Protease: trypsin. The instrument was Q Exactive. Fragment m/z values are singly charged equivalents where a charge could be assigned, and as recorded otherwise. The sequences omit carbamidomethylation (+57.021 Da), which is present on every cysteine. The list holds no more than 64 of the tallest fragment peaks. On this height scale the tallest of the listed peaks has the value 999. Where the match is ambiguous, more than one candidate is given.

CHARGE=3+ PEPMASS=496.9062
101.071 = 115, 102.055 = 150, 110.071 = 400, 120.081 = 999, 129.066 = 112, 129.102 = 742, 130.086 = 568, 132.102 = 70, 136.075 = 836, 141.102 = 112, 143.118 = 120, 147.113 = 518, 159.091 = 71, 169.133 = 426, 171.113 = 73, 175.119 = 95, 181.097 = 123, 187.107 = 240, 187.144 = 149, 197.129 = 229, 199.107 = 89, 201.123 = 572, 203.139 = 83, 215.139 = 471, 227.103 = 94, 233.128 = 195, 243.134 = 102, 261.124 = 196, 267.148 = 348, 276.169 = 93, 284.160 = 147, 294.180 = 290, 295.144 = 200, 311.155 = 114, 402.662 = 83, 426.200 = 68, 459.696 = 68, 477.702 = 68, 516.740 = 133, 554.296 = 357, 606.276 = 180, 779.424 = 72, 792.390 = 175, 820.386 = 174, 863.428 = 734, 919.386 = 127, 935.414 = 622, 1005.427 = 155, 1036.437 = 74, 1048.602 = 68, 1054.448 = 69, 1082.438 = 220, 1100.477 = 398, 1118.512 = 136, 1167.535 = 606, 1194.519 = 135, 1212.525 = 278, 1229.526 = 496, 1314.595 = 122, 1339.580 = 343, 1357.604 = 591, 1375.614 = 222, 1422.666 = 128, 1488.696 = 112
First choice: LEQIALNDPYFK plus a calcium ion in place of two protons (+37.947 Da), site not determined
Probability correct: 0.90
Not ruled out: none
Neutral mass: 1487.697 Da
Peaks accounted for:
101.071 = 115 "immonium Q", 102.055 = 150 "immonium E", 110.071 = 400 "unknown", 120.081 = 999 "immonium F", 129.066 = 112 "unknown", 129.102 = 742 "y1-H2O", 130.086 = 568 "y1-NH3", 132.102 = 70 "unknown", 136.075 = 836 "immonium Y", 141.102 = 112 "unknown", 143.118 = 120 "unknown", 147.113 = 518 "y1", 159.091 = 71 "unknown", 169.133 = 426 "unknown", 171.113 = 73 "unknown", 175.119 = 95 "unknown", 181.097 = 123 "unknown", 187.107 = 240 "unknown", 187.144 = 149 "unknown", 197.129 = 229 "unknown", 199.107 = 89 "unknown", 201.123 = 572 "unknown", 203.139 = 83 "unknown", 215.139 = 471 "a2", 227.103 = 94 "unknown", 233.128 = 195 "unknown", 243.134 = 102 "b2", 261.124 = 196 "unknown", 267.148 = 348 "unknown", 276.169 = 93 "y2-H2O", 284.160 = 147 "unknown", 294.180 = 290 "y2", 295.144 = 200 "unknown", 311.155 = 114 "unknown", 402.662 = 83 "unknown", 426.200 = 68 "unknown", 459.696 = 68 "unknown", 477.702 = 68 "unknown", 516.740 = 133 "unknown", 554.296 = 357 "y4", 606.276 = 180 "unknown", 779.424 = 72 "unknown", 792.390 = 175 "unknown", 820.386 = 174 "unknown", 863.428 = 734 "unknown", 919.386 = 127 "unknown", 935.414 = 622 "b8", 1005.427 = 155 "y8", 1036.437 = 74 "unknown", 1048.602 = 68 "unknown", 1054.448 = 69 "unknown", 1082.438 = 220 "unknown", 1100.477 = 398 "unknown", 1118.512 = 136 "y9", 1167.535 = 606 "unknown", 1194.519 = 135 "unknown", 1212.525 = 278 "unknown", 1229.526 = 496 "unknown", 1314.595 = 122 "unknown", 1339.580 = 343 "unknown", 1357.604 = 591 "y11-H2O", 1375.614 = 222 "y11", 1422.666 = 128 "unknown", 1488.696 = 112 "p"